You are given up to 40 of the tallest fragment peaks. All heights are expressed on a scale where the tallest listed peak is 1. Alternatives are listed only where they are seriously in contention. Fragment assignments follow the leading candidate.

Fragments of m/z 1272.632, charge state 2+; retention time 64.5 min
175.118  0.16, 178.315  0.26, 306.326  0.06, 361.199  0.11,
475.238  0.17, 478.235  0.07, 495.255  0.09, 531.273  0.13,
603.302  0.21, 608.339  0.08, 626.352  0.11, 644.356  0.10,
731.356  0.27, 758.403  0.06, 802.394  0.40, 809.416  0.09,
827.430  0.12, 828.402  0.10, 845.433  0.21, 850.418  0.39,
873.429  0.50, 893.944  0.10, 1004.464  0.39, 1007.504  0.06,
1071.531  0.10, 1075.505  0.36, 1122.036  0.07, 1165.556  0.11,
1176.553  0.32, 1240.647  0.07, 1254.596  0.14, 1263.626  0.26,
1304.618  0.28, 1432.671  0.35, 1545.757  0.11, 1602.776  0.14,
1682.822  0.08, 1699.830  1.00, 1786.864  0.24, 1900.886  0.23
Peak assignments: 175.118 (y1 +R), 361.199 (y2 +W), 475.238 (y3 +N), 603.302 (y4 +Q), 731.356 (y5 +Q), 802.394 (y6 +A), 873.429 (y7 +A), 1004.464 (y8 +M), 1075.505 (y9 +A), 1176.553 (y10 +T), 1304.618 (y11 +Q), 1432.671 (y12 +Q), 1545.757 (y13 +L), 1602.776 (y14 +G), 1699.830 (y15 +P), 850.418 (y15++), 1786.864 (y16 +S), 893.944 (y16++), 1900.886 (y17 +N), 1007.504 (y18++ +L), 1071.531 (y20++ +GA), 1122.036 (y21++ +T), 1165.556 (y22++ +S), 531.273 (b6), 644.356 (b7 +L), 758.403 (b8 +N), 845.433 (b9 +S), 1240.647 (b13), 1682.822 (y15-NH3), 626.352 (b7-H2O), 827.430 (b9-H2O), 828.402 (b9-NH3), 1263.626 (precursor-H2O++)
Best candidate: LTSTGALNSPGLQQTAMAAQQNWR (confidence 0.99)
Chemical formula: C107H174N34O36S
Cleavages seen: 21 of 23
Precursor neutral mass: 2543.249 Da

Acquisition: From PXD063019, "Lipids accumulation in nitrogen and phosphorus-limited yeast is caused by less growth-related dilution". The study's record names Yarrowia lipolytica and Rhodotorula toruloides. Peptides were produced with trypsin as the protease. MS/MS fragmentation: HCD.